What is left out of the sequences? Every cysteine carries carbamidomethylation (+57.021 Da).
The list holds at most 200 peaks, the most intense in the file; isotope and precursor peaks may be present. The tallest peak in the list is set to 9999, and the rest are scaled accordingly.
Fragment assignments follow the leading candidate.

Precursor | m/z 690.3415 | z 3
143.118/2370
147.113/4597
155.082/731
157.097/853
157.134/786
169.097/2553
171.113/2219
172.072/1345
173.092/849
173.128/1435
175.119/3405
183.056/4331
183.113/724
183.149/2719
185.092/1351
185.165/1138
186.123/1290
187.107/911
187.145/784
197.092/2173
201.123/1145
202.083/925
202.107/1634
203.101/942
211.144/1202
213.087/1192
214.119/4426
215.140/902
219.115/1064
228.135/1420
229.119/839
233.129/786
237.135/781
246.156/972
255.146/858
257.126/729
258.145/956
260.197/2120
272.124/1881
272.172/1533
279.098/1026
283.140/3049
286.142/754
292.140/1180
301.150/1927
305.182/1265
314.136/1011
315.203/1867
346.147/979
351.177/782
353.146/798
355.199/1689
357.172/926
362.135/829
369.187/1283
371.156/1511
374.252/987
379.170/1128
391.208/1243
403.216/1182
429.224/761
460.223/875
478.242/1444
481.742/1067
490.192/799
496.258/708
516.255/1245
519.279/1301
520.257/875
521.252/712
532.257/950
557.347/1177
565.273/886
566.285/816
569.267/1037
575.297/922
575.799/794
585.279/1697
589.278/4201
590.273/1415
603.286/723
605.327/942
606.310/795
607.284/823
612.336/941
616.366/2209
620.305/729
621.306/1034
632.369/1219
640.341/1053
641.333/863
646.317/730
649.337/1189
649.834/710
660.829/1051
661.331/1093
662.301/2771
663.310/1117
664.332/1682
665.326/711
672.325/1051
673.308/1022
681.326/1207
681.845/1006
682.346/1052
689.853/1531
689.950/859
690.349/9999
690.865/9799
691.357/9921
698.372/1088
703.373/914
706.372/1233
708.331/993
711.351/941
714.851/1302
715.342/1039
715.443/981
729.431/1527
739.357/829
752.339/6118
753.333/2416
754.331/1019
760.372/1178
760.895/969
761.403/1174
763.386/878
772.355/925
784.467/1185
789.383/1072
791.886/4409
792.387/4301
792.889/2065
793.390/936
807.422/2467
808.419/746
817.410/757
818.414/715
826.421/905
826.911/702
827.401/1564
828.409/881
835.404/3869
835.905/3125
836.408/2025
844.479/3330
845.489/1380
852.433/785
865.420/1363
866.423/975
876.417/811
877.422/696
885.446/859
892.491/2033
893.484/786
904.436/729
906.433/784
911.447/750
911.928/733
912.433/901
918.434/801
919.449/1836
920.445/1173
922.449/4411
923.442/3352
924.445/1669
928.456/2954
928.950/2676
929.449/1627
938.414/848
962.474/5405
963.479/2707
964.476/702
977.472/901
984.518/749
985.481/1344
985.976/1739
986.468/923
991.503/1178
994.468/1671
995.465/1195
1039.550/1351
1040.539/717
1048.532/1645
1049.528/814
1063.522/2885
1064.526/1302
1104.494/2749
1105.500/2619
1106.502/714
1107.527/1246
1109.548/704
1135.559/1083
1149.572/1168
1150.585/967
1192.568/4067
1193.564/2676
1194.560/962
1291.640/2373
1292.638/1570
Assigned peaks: y(1) (175.12), y(2) (272.17), y(3) (403.22), y(3) 2+ (202.11), y(4) (532.26), y(5) (589.28), y(6) (752.34), y(7) (865.42), y(8) (962.47), y(8) 2+ (481.74), y(9) (1063.52), y(10) (1192.57), y(11) (1291.64), y(11) 2+ (646.32), y(12) 2+ (714.85), y(14) 2+ (791.89), y(15) 2+ (835.40), y(17) 2+ (928.46), y(18) 2+ (985.48), b(2) (214.12), b(3) (301.15), b(7) (641.33), b(11) (1107.53), y(2)-NH3 (255.15), y(5)-H2O 2+ (286.14), y(16)-NH3 2+ (876.42), y(17)-H2O 2+ (919.45), b(2)-NH3 (197.09), b(3)-H2O (283.14), b(6)-H2O (566.29), b(8)-H2O (760.37), a(2) (186.12), int. PGH (292.14), int. SPGH (379.17), int. PGHV (391.21), y(14) 2+ isotope (792.39), y(14) 2+ 2nd isotope (792.89), y(14) 2+ 3rd isotope (793.39), y(15) 2+ isotope (835.91), y(15) 2+ 2nd isotope (836.41), y(7) isotope (866.42), y(17) 2+ isotope (928.95), y(17) 2+ 2nd isotope (929.45), y(8) isotope (963.48), y(8) 2nd isotope (964.48), y(18) 2+ isotope (985.98), y(9) isotope (1064.53), y(10) isotope (1193.56), y(10) 2nd isotope (1194.56), y(11) isotope (1292.64)
Peptide call: VNSVSPGHVETPIYGEMPR
P(correct): 99%
Bonds covered: 17 of 18 | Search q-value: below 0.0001 | Protein match: Short-chain dehydrogenase/reductase SDR (Esi_0060_0069, D8LQS3) | Residues: 186-204 | Species: Ectocarpus siliculosus | Observed mass: 2068.003 Da | Order taken from the database: P6-G7

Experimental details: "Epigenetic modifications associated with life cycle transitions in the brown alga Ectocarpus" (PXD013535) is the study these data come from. Source organism: Ectocarpus siliculosus. The sample: strain: Ec32; material: histones from isolated nuclei; extract: acid-extracted histones, SDS-PAGE gel band, protease digest. Proteolysis was carried out with trypsin. Instrument = Q Exactive HF-X; fragmentation = HCD.